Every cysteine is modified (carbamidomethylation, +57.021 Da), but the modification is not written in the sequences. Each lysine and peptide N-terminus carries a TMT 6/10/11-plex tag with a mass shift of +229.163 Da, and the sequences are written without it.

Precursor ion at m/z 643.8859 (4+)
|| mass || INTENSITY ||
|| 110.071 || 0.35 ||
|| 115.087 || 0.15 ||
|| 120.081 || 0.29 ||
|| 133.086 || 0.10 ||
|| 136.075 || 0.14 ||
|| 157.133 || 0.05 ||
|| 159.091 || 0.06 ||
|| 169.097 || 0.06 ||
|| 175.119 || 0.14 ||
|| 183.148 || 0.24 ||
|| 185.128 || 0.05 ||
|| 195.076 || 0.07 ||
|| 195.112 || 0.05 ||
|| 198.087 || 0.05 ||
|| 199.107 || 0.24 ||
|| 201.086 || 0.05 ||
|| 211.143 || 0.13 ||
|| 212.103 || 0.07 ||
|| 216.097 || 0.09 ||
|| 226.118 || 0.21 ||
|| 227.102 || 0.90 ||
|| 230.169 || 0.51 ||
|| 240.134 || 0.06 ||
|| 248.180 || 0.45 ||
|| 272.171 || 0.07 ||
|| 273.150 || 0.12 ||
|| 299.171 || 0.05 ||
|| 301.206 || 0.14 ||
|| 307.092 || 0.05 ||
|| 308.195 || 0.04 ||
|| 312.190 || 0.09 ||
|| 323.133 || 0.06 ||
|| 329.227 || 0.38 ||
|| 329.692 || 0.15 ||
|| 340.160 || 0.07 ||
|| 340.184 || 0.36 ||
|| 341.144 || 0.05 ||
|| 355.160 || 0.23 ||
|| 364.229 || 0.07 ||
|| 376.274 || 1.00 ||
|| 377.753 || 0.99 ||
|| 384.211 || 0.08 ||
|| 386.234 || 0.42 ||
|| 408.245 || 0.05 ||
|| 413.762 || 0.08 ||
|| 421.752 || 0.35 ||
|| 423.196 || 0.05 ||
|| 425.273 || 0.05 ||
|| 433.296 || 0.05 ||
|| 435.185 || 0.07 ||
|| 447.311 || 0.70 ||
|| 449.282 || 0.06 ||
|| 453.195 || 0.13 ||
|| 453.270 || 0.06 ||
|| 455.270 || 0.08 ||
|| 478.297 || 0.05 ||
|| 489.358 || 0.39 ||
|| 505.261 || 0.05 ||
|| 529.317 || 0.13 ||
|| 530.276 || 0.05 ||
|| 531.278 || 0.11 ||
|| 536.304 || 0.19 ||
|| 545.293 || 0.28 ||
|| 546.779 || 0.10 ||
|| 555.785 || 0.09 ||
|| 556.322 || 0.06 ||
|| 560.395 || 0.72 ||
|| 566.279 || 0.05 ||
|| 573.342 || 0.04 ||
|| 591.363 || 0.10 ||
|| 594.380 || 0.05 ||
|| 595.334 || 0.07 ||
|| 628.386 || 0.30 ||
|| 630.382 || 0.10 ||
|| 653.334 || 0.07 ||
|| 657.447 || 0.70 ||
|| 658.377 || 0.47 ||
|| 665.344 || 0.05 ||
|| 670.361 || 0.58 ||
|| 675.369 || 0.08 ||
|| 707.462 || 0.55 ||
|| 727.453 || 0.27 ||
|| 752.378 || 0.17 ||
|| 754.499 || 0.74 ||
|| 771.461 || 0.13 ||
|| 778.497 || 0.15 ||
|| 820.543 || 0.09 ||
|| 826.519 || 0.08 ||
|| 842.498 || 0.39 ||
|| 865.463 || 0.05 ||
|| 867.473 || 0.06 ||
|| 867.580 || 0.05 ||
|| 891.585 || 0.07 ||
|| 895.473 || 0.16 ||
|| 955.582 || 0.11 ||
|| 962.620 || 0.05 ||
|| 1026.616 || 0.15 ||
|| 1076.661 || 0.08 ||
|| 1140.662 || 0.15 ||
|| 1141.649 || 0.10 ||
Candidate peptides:
#1 APM(+15.99)ILALANPEPEILPPLAK | very strong
Monoisotopic mass: 2571.5116 Da
Explained intensity: 49%
Bonds covered: 14 of 19
Stretches of unproven order: P2-M3, P10-I14
Assignments:
m/z 230.169: tag ion
m/z 299.171: internal-LAN
m/z 301.206: b1+
m/z 308.195: internal-LPP
m/z 323.133: internal-NPE-H2O
m/z 329.227: y4++
m/z 340.184: internal-PEI
m/z 341.144: internal-NPE
m/z 376.274: y1+
m/z 377.753: y5++
m/z 447.311: y2+
m/z 453.195: internal-PEPE
m/z 453.270: internal-PEIL
m/z 545.293: b3+
m/z 560.395: y3+
m/z 566.279: internal-PEPEI
m/z 594.380: b4-CH4SO+
m/z 630.382: a4+
m/z 657.447: y4+
m/z 658.377: b4+
m/z 707.462: b5-CH4SO+
m/z 754.499: y5+
m/z 771.461: b5+
m/z 778.497: b6-CH4SO+
m/z 842.498: b6+
m/z 867.580: y6+
m/z 891.585: b7-CH4SO+
m/z 955.582: b7+
m/z 962.620: b8-CH4SO+
m/z 1026.616: b8+
m/z 1076.661: b9-CH4SO+
m/z 1140.662: b9+

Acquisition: The peptides come from proteins digested with trypsin.